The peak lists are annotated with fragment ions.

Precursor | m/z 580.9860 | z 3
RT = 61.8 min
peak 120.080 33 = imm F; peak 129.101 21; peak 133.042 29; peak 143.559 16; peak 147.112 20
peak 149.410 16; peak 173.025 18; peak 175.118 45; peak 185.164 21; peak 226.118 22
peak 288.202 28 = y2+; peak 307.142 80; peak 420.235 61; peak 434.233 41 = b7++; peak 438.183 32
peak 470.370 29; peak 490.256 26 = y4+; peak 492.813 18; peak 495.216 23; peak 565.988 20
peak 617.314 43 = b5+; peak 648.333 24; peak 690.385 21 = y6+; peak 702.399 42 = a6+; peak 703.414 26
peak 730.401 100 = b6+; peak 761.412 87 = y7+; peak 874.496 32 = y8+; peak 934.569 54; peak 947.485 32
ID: RGQFQLHLASLSDRI
How sure: 99%
Mods: none
Neutral mass: 1739.936 Da
Residues whose order the peaks leave open: R1-Q5, S10-L11, S12-D13, R14-I15

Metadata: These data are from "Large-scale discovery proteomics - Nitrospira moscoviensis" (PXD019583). The sample analysed here came from Nitrospira moscoviensis. Experimental condition: run type: fraction series; strain: M-1; genome: NZ_CP011801.1; material: cells; medium: NOB mineral salts medium with nitrite; setting: membrane bioreactor, steady state; extract: soluble protein fraction, high pH reversed-phase fractionated; fraction: high pH fraction 7. Proteolysis: trypsin. What were the spectra measured on? Q Exactive.